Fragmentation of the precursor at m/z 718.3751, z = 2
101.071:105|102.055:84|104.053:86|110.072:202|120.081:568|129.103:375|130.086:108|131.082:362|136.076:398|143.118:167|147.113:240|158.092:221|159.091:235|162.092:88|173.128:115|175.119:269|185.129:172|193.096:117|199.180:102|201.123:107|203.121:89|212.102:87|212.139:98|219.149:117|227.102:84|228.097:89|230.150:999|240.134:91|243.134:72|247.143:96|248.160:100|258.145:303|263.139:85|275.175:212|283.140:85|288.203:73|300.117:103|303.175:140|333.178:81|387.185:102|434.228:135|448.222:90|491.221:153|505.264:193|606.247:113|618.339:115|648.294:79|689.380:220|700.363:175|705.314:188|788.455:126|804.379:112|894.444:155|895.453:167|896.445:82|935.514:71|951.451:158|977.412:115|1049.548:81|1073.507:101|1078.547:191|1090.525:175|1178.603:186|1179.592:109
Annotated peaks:
a2: 230.150
imm(F): 120.081
y1-H2O: 129.103
a1: 131.082
b2: 258.145
y1: 147.113
y7: 689.380
y5: 505.264
y11: 1178.603
y4: 434.228
y8: 788.455
y6: 618.339
y1-NH3: 130.086
b3: 387.185
b2-H2O: 240.134
imm(E): 102.055
y3: 333.178
y10: 1049.548
b5: 648.294
y9: 935.514
Rank 1: [Carbamidomethyl]-TVENFVALATGEK [60%]

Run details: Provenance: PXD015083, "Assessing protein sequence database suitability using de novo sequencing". The sample: organism: Leucoraja erinacea (little skate); material: ampullae of Lorenzini hydrogel; extract: tryptic digest, MCX solid phase extraction. Digest: trypsin. How were the ions fragmented? By HCD.